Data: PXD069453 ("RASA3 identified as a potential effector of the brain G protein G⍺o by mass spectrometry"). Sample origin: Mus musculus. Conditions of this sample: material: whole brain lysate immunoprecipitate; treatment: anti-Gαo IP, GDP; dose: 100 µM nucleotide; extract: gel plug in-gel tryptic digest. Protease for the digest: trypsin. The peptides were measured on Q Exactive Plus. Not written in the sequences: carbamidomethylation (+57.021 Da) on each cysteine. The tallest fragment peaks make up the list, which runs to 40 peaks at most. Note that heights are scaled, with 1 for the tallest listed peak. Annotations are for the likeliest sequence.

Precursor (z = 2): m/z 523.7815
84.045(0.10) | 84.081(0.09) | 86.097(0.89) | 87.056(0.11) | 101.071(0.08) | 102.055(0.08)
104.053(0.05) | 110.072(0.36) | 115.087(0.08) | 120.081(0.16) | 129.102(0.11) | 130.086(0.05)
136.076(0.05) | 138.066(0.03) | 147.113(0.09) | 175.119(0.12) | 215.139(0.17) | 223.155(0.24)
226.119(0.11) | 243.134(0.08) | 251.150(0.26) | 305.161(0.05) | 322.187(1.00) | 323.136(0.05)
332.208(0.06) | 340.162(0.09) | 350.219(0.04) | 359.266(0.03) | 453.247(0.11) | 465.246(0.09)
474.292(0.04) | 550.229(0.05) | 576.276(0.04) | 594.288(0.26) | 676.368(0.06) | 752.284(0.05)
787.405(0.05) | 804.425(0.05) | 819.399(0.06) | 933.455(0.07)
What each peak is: 147.113 [y1 +K] | 359.266 [y3 +LV] | 474.292 [y4 +D] | 676.368 [y6 +AM] | 804.425 [y7 +Q] | 243.134 [b2 +IE] | 129.102 [y1-H2O] | 130.086 [y1-NH3] | 787.405 [y7-NH3] | 215.139 [a2] | 84.045 [imm(E-H2O)] | 84.081 [imm(K-NH3)] | 86.097 [imm(L/I)] | 101.071 [imm(Q)] | 102.055 [imm(E)] | 104.053 [imm(M)]
Top candidate: IEQAMDLVK (almost certain, 99%)
Modifications: none | Calculated mass: 1045.5478 Da | Precursor error: +0.6 ppm | Backbone bonds with an ion: 5 of 8 | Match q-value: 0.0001 | Precursor neutral mass: 1045.548 Da